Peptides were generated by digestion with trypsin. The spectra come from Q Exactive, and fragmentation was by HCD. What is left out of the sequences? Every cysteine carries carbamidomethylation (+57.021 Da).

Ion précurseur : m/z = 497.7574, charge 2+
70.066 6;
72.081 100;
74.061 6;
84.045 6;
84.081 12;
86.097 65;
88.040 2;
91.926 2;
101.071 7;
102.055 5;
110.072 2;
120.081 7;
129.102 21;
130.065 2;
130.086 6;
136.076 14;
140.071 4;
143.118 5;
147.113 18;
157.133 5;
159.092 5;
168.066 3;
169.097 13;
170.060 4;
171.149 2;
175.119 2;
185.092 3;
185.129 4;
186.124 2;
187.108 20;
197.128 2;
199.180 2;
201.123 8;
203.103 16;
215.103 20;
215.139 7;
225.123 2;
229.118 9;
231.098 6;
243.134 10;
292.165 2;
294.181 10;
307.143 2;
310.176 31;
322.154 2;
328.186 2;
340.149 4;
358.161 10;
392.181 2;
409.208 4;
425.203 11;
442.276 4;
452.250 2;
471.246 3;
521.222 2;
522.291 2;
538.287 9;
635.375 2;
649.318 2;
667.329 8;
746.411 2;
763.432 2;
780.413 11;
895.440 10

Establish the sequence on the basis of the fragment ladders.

Precursor record: m/z 497.7574 | charge 2+ | neutral mass 993.500 Da.

y-ion ladder, read starting at the C-terminus, from H2O plus a proton (19.018):
y1 147.113: +128.095 = K
y2 310.176: +163.063 = Y
y3 425.203: +115.027 = D
y4 538.287: +113.084 = L/I
y5 667.329: +129.042 = E
y6 780.413: +113.084 = L/I
y7 895.440: +115.027 = D
The whole peptide (MH+) lies 99.07 above the last y ion, matching V

b ions: N-terminus first, starting mass one proton (1.007):
b2 215.103: +214.096 = a gap that fits D + V (order open)
b3 328.186: +113.083 = L/I

The matched peptide is VDLEIDYK, calculated mass 993.502 Da. The masses do not tell L from I, so that choice is not read from the ladders.

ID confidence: confident
Fragment ions: 72.081 [immonium V], 84.045 [immonium E-H2O], 84.081 [immonium K-NH3], 86.097 [immonium L/I], 88.040 [immonium D], 102.055 [immonium E], 129.102 [y1-H2O], 130.086 [y1-NH3], 136.076 [immonium Y], 147.113 [y1], 187.108 [a2], 201.123 [internal DL-CO], 215.103 [b2], 215.139 [internal LE-CO], 225.123 [internal LE-H2O], 229.118 [internal DL], 243.134 [internal LE], 292.165 [y2-H2O], 310.176 [y2], 328.186 [b3], 340.149 [internal DLE-H2O], 358.161 [internal DLE], 392.181 [internal IDY], 425.203 [y3], 471.246 [internal DLEI], 521.222 [internal EIDY], 538.287 [y4], 649.318 [y5-H2O], 667.329 [y5], 780.413 [y6], 895.440 [y7]